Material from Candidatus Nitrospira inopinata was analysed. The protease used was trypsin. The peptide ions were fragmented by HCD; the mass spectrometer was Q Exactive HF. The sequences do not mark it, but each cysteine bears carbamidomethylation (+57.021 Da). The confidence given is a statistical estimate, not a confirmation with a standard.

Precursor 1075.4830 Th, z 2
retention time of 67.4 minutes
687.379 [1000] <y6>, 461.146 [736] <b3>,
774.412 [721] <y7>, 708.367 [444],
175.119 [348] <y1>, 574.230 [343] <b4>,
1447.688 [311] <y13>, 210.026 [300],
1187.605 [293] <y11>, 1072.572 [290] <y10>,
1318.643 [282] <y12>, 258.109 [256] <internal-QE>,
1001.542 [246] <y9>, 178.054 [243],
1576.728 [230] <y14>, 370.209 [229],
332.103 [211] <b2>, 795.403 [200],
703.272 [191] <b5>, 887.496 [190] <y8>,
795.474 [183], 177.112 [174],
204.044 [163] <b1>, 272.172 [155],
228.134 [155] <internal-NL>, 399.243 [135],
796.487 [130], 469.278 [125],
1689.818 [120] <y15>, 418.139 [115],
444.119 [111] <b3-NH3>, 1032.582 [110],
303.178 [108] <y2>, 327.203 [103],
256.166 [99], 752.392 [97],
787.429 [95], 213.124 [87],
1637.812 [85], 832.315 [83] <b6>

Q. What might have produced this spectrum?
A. [Carbamyl]-CQELEEMDANLSPSSLQR
Probability: 90%

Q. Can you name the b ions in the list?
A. b1, b2, b3, b4, b5 and b6.